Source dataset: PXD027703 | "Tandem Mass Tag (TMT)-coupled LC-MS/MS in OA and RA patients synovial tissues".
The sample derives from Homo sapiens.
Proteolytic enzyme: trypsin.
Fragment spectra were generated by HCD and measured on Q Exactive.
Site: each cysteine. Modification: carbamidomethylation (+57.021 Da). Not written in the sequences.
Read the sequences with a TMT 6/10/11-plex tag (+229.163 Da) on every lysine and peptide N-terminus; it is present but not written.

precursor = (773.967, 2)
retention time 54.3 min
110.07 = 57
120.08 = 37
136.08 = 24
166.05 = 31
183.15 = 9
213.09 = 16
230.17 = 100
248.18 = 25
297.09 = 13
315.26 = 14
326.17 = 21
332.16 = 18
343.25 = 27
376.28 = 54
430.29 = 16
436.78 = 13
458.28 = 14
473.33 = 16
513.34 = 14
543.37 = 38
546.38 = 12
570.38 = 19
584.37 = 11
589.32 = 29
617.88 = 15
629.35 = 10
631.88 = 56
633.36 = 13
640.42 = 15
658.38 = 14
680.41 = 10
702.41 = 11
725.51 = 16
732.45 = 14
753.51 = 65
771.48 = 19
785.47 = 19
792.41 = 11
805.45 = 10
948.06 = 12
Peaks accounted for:
376.28	y(1)
546.38	y(3)
732.45	y(5)
343.25	b(1)
589.32	b(3)
702.41	b(4)
315.26	a(1)
230.17	cleaved tag
Best hit: LMDLLGEGLK, 98%
PTMs: only the fixed ones
Formula: C64[13C]8H125N13[15N]2O19S
Monoisotopic mass: 1545.9206 Da
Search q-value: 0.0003
Protein's organism: Homo sapiens